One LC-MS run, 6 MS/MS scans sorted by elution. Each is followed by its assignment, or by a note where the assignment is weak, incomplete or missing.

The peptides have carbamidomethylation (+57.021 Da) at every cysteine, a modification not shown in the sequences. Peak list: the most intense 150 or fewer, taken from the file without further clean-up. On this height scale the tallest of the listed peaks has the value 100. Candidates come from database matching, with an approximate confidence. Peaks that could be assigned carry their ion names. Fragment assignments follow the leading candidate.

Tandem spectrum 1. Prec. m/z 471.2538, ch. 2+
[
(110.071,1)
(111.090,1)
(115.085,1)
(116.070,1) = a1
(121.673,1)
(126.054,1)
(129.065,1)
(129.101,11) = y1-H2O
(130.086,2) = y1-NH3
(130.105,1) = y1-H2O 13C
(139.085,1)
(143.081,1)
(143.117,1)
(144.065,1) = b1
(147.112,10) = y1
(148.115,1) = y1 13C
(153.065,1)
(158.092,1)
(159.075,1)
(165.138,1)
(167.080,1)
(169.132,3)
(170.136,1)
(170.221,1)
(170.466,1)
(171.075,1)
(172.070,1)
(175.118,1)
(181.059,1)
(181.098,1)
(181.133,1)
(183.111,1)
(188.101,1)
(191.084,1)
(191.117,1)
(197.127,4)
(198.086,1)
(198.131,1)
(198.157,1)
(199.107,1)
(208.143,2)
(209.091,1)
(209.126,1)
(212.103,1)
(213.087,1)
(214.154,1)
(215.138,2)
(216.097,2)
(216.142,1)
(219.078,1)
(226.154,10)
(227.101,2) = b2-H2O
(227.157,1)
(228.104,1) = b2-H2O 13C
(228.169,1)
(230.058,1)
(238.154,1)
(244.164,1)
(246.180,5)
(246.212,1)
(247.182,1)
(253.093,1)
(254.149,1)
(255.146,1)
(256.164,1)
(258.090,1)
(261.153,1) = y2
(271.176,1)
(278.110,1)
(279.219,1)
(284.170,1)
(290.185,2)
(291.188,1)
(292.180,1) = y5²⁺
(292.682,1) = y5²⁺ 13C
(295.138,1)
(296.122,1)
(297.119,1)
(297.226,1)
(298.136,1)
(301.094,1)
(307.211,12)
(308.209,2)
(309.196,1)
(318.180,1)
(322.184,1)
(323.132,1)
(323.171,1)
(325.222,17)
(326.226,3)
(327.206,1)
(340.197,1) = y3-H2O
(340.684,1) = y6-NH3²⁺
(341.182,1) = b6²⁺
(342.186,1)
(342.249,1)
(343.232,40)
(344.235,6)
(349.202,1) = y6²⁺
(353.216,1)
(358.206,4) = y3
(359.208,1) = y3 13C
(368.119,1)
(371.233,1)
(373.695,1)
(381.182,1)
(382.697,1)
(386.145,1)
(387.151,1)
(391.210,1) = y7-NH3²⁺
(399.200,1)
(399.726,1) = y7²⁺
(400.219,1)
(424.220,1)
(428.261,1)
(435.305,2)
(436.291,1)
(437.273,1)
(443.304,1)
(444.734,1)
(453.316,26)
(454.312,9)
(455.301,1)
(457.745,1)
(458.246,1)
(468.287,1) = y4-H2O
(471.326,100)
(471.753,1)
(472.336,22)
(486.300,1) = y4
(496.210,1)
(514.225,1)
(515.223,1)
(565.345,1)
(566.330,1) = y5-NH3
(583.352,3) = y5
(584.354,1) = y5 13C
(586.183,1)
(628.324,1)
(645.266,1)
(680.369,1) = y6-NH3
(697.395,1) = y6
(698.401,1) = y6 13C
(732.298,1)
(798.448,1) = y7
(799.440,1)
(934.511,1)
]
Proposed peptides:
* (ac)-TTNPKPNK | 0.90
Formula: C40H68N12O14; Backbone bonds with an ion: 7 of 7

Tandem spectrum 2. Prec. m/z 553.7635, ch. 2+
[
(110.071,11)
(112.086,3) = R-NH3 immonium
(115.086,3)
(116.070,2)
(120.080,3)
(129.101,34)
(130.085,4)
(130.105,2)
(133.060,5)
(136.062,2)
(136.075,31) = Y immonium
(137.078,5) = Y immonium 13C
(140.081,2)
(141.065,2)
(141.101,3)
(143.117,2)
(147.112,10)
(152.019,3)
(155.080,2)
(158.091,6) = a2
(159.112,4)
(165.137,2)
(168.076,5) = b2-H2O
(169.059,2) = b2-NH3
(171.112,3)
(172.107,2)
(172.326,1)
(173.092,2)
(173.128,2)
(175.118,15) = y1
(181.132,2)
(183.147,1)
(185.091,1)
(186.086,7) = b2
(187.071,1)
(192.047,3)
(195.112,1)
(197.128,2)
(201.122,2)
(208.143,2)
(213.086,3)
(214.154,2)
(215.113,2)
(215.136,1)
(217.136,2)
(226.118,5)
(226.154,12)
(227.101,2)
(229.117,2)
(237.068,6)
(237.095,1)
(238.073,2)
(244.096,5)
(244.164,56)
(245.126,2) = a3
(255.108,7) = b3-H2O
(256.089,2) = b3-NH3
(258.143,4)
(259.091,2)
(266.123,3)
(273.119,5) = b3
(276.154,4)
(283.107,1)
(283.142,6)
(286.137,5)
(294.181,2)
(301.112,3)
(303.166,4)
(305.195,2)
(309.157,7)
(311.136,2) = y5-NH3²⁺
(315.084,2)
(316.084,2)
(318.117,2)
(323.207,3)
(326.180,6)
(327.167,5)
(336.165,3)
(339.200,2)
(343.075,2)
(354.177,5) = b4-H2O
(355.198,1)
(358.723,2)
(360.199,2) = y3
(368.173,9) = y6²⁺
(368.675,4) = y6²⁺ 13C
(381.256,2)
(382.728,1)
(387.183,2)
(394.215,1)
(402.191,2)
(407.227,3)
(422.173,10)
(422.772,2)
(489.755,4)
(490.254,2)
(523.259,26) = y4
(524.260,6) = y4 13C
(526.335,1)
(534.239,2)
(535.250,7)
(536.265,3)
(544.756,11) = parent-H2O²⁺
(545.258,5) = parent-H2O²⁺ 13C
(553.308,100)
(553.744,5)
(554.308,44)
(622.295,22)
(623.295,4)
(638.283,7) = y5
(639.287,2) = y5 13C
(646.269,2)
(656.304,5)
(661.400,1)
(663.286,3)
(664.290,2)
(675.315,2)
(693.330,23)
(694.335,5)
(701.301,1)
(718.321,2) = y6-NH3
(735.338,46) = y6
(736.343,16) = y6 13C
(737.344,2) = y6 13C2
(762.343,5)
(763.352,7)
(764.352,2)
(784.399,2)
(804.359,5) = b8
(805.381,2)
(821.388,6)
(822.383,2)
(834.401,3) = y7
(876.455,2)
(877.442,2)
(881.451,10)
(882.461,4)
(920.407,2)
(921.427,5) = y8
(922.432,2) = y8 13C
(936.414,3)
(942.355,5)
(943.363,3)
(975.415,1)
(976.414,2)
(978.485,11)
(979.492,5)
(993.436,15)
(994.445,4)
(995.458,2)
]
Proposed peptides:
* QGSVPDYGQR | 0.99
Formula: C46H71N15O17; Backbone bonds with an ion: 8 of 9

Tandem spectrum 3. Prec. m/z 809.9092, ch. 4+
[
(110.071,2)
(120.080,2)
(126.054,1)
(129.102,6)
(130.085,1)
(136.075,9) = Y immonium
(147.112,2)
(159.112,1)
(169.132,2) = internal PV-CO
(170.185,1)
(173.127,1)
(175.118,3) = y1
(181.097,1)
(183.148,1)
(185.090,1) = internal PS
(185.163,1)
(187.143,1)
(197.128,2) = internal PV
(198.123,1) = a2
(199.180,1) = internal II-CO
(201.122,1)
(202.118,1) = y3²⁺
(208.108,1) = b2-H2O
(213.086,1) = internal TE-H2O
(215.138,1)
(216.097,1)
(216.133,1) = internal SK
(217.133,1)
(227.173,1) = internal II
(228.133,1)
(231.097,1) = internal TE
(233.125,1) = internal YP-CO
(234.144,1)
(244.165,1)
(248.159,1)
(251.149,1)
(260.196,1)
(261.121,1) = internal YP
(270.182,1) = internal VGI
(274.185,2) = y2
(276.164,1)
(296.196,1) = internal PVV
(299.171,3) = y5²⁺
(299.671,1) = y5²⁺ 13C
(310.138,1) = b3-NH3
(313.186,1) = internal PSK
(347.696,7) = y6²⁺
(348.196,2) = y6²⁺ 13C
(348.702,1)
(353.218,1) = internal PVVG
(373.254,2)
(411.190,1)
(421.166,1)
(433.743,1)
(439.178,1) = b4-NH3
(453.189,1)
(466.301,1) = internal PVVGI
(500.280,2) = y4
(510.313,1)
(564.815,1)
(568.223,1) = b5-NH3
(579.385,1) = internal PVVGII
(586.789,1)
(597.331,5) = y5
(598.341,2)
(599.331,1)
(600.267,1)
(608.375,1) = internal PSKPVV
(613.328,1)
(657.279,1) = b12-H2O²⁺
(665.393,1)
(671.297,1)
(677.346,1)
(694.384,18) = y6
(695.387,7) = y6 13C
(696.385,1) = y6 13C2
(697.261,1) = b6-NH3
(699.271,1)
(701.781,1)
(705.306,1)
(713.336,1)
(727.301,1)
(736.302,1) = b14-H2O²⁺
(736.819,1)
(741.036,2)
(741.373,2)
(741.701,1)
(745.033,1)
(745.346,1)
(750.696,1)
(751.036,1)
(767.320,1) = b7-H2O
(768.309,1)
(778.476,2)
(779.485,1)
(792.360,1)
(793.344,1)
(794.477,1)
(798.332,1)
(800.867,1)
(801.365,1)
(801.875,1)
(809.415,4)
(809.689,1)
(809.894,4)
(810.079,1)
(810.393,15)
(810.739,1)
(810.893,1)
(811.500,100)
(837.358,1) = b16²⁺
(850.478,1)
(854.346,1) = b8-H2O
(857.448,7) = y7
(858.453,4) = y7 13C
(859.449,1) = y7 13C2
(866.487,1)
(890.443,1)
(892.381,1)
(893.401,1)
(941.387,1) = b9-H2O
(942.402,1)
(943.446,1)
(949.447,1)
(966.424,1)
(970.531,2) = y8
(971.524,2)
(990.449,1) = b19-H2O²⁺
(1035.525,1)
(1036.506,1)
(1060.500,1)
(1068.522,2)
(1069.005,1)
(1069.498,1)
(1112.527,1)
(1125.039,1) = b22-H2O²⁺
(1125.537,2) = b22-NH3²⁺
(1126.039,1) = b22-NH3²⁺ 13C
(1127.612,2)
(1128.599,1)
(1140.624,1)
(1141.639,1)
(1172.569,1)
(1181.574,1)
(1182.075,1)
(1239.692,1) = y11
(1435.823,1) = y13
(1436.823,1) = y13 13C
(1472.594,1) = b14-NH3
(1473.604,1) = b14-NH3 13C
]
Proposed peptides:
* QPTEEEASSKEDSAPSKPVVGIIYPPPEVR | 0.90
Formula: C142H226N36O50; Backbone bonds with an ion: 11 of 29

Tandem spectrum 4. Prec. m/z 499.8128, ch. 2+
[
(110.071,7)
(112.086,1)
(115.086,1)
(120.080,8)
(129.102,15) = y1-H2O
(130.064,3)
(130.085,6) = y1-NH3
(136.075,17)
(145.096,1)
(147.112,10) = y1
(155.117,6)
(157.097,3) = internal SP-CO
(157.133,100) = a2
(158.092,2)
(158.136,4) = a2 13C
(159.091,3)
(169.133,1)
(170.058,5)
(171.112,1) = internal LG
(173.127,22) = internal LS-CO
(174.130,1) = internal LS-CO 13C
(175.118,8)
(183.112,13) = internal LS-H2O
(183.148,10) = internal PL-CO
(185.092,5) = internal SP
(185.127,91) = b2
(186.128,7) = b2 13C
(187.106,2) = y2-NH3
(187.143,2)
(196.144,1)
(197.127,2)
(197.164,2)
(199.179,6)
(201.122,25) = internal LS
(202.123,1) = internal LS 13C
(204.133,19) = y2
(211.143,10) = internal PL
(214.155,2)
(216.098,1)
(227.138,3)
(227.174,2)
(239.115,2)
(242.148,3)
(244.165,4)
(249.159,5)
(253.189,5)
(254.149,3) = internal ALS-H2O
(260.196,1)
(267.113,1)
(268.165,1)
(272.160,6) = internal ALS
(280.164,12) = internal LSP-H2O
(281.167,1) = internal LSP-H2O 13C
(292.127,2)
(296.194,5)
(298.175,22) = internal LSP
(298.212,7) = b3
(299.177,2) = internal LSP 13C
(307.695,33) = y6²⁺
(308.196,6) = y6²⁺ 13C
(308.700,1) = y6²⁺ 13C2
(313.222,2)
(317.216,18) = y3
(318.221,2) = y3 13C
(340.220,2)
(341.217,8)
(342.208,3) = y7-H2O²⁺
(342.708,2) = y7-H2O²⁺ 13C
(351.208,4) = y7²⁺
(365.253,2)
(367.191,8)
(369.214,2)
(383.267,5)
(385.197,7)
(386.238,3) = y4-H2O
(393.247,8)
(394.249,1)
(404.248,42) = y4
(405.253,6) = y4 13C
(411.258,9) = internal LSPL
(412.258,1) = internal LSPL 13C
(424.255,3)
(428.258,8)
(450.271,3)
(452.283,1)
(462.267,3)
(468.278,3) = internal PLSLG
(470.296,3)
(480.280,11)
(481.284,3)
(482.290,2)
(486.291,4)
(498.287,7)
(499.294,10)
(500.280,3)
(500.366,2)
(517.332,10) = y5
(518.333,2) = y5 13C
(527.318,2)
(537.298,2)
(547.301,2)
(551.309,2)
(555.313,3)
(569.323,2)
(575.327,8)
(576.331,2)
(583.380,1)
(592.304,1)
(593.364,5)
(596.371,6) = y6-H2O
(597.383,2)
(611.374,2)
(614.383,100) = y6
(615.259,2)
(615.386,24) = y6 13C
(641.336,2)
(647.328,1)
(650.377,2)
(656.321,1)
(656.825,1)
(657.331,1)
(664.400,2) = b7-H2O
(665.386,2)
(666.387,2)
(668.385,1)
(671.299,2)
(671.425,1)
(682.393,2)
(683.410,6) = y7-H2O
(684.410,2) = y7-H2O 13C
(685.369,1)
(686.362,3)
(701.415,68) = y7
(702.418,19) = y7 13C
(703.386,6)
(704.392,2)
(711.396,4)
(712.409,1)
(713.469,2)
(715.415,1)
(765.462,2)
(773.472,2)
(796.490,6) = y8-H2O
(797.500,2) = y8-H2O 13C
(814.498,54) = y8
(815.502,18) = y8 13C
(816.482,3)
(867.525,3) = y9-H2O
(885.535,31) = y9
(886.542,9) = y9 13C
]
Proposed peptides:
* LALSPLSLGK | 0.99
Formula: C46H83N11O13; Backbone bonds with an ion: 9 of 9

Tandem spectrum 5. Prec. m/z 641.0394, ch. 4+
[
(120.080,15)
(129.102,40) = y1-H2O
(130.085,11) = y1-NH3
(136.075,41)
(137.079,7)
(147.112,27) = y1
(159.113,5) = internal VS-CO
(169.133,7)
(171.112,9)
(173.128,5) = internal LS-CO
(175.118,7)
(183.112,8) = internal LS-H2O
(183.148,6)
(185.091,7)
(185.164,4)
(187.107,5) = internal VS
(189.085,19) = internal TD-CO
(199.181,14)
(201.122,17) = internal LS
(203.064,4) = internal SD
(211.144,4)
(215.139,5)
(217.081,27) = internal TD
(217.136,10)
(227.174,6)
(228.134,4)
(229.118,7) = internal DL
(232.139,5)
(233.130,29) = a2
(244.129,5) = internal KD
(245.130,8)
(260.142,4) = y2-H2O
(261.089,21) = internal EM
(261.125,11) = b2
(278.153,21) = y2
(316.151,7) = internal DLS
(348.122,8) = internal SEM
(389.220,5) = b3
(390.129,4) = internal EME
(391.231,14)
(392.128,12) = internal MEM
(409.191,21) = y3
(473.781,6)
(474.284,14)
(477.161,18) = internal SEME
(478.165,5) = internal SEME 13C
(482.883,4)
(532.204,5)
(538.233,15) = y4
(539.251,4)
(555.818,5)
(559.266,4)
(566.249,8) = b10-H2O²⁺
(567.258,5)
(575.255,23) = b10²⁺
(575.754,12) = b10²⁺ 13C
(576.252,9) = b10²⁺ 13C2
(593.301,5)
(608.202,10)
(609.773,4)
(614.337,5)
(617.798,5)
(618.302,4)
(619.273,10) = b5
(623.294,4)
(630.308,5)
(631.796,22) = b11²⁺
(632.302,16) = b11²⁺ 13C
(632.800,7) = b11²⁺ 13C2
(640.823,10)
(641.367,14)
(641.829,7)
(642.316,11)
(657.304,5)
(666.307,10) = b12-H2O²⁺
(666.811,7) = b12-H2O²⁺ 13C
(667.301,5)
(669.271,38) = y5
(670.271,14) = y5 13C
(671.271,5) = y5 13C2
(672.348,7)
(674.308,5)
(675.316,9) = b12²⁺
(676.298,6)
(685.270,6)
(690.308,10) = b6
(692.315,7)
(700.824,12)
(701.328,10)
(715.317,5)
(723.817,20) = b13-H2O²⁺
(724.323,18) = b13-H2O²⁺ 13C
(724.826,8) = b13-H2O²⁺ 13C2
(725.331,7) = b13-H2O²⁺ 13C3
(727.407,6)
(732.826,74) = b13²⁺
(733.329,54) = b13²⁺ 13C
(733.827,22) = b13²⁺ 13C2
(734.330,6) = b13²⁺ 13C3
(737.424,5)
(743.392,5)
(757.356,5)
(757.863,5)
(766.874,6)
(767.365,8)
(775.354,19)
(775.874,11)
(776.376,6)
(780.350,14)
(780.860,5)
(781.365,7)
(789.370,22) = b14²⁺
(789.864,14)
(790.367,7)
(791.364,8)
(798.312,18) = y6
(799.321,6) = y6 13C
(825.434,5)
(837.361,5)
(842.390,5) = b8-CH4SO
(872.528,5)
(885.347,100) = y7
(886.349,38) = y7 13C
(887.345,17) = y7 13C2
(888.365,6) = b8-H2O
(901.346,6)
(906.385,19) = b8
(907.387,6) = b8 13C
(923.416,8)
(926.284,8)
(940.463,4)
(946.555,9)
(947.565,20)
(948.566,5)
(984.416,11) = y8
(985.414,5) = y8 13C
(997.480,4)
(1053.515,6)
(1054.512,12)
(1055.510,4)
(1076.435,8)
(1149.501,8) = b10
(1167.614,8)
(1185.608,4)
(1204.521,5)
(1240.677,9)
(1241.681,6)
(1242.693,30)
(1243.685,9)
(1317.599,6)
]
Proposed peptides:
* M(ox)LKDDATDKDLSDLVSEMEMMK | 0.99
Formula: C104H177N25O41S4; Backbone bonds with an ion: 17 of 21

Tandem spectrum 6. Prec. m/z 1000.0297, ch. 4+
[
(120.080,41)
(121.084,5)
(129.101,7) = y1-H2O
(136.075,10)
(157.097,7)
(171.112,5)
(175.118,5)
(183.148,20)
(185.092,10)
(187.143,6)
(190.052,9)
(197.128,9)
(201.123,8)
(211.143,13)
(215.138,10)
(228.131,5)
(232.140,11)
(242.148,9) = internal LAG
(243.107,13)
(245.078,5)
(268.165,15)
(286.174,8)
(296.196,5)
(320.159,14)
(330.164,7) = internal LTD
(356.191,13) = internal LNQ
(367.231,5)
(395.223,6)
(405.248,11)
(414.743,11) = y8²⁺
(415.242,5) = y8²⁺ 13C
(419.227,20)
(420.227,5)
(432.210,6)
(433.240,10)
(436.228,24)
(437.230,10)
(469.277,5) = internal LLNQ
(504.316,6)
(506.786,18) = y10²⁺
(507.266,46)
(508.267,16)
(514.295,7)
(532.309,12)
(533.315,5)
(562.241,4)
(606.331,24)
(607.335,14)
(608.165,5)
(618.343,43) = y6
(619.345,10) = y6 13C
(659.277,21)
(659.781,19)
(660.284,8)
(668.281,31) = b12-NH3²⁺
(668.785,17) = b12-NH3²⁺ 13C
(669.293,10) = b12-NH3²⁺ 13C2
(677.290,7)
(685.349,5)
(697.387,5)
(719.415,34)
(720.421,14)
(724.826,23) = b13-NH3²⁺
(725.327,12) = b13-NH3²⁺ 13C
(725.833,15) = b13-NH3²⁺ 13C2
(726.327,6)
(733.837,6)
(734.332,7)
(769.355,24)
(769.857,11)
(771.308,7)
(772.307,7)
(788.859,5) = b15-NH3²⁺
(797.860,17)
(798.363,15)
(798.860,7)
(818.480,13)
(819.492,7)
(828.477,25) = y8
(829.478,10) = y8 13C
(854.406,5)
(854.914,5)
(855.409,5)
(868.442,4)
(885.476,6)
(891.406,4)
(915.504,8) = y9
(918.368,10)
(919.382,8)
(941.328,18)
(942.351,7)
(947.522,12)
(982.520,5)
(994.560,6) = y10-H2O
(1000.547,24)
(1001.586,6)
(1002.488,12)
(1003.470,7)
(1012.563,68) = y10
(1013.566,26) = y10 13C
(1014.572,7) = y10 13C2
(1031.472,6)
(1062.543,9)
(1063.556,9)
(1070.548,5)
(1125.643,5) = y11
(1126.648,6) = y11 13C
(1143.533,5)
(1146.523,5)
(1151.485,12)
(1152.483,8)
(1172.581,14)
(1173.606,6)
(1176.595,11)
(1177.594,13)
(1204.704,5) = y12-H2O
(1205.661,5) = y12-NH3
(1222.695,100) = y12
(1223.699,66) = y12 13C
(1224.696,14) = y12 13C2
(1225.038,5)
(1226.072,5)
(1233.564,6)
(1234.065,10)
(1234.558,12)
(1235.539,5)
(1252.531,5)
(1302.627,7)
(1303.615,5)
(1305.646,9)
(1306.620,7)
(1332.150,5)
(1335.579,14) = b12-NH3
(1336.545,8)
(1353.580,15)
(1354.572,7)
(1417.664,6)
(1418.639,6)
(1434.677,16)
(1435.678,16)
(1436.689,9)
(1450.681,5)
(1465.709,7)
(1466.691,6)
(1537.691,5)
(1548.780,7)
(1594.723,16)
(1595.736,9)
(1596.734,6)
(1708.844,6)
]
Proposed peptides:
* (ac)-MNGDM(ox)PHVPITTLAGIASLTDLLNQLPLPSPLPATTTK | 0.35
* (ac)-M(ox)NGDMPHVPITTLAGIASLTDLLNQLPLPSPLPATTTK | 0.25
The peaks do not settle the modification site.
Further peaks fit a co-eluting peptide: ITAFVPNDGCLNFIEENDEVLVAGFGR, 3+, precursor 999.48. Ions: y1 (175.118), b2 (215.138), y2 (232.140), b3 (286.174), b4 (433.240), y4 (436.228), y5 (507.266), b5 (532.309), y6 (606.331), y7 (719.415), y8 (818.480), y9 (947.522), y11 (1176.595), y13 (1434.677)

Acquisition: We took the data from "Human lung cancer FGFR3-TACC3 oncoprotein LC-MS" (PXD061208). The sample derives from Homo sapiens. Experimental condition: strain: A549; material: cell lysate immunoprecipitate; extract: anti-FLAG immunoprecipitation. Proteins were proteolysed with trypsin. Setup: Orbitrap Exploris 480, HCD.